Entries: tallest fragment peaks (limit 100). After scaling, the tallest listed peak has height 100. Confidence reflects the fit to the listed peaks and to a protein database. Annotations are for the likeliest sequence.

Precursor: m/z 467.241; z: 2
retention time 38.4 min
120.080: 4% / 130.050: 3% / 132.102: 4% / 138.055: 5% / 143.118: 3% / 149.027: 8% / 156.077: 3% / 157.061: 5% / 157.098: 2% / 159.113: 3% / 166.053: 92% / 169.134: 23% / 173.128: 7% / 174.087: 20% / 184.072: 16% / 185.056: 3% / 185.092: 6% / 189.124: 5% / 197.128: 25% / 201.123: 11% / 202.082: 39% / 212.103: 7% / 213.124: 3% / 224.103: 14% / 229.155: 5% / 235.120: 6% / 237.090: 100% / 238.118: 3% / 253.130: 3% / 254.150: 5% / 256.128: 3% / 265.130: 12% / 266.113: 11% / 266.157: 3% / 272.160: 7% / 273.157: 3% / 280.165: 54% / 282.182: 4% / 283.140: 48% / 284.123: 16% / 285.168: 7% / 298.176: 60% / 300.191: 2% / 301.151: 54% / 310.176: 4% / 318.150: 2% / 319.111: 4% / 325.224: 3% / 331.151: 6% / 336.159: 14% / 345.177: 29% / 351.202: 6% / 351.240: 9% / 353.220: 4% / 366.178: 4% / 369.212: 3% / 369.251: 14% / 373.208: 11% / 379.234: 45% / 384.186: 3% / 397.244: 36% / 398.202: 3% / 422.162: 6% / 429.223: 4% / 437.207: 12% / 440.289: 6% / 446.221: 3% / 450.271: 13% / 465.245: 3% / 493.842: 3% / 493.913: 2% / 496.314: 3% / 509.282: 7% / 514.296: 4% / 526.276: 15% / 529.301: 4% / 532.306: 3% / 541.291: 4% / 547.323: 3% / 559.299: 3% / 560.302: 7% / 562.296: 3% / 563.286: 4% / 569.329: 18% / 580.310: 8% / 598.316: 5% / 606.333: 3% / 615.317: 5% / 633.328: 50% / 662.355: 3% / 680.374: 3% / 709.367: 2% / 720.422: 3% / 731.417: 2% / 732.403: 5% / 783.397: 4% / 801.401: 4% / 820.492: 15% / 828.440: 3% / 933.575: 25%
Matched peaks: 166.053 is y1 +M[+15.9949] | 237.090 is y2 +A | 336.159 is y3 +V | 437.207 is y4 +T | 633.328 is y6 +PV | 732.403 is y7 +V | 202.082 is b2 +NS | 301.151 is b3 +V | 398.202 is b4 +P | 598.316 is b6 +VT | 272.160 is y3-CH4SO | 318.150 is y3-H2O | 373.208 is y4-CH4SO | 569.329 is y6-CH4SO | 615.317 is y6-H2O | 184.072 is b2-H2O | 185.056 is b2-NH3 | 283.140 is b3-H2O | 284.123 is b3-NH3 | 580.310 is b6-H2O | 174.087 is a2 | 273.157 is a3 | 169.134 is int(VP-CO) | 173.128 is int(VT-CO) | 197.128 is int(VP) | 201.123 is int(VT) | 280.165 is int(PVT-H2O) | 282.182 is int(VTV-H2O) | 298.176 is int(PVT) | 300.191 is int(VTV) | 397.244 is int(VPVT)
Top hit: NSVPVTVAM[+15.9949] 99%
Modified residues: oxidation on M9; Elemental formula: C39H68N10O14S; Monoisotopic mass: 932.4637 Da; Bond coverage: 7 of 8; Source protein: Nucleolar complex protein 2 homolog (NOC2L, Q9Y3T9); Position in protein: 145-153; Species: Homo sapiens; Order not fixed by the main ion series: N1-S2

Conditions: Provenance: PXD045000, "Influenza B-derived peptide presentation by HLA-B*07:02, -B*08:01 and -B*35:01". Source organism: Homo sapiens. Measurement was carried out with no protease digestion. Data acquired on Q Exactive.